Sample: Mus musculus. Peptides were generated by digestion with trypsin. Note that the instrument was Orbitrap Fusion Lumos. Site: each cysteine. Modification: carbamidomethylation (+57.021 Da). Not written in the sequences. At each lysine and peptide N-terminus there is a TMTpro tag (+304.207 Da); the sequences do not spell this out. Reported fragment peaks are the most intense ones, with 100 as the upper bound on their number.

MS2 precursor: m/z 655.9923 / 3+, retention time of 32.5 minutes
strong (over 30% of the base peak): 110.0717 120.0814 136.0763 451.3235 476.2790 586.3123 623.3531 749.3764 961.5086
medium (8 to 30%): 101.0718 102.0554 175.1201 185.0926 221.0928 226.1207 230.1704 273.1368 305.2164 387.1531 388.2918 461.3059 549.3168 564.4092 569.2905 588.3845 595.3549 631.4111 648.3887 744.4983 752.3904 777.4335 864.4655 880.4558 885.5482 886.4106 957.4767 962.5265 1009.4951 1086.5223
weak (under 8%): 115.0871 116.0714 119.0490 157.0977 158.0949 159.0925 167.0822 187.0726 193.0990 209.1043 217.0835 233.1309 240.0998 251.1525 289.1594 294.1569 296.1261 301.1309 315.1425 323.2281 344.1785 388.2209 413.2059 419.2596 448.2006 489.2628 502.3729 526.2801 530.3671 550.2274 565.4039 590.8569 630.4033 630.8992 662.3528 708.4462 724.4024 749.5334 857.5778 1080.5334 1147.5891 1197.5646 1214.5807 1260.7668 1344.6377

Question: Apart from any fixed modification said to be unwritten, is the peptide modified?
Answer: No.

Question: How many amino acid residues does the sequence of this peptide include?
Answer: Number of residues: 14.

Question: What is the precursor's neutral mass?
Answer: The calculation (m/z − 1.00728) × 3 returns 1964.955 Da.

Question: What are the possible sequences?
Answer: GGGFEQEAHYPQWR (0.99)

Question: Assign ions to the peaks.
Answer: 101.0718 -> immonium Q; 102.0554 -> immonium E; 110.0717 -> immonium H; 120.0814 -> immonium F; 136.0763 -> immonium Y; 158.0949 -> y1-NH3; 159.0925 -> immonium W; 175.1201 -> y1; 209.1043 -> AH internal; 226.1207 -> PQ internal; 273.1368 -> HY-CO internal; 301.1309 -> HY internal; 305.2164 -> cleaved tag; 344.1785 -> y2-NH3; 387.1531 -> EQE internal; 419.2596 -> b2; 476.2790 -> b3; 489.2628 -> y3; 569.2905 -> y4-NH3; 586.3123 -> y4; 595.3549 -> a4; 623.3531 -> b4; 724.4024 -> a5; 749.3764 -> y5; 752.3904 -> b5; 880.4558 -> b6; 957.4767 -> y7; 1009.4951 -> b7; 1080.5334 -> b8; 1086.5223 -> y8; 1197.5646 -> y9-NH3; 1214.5807 -> y9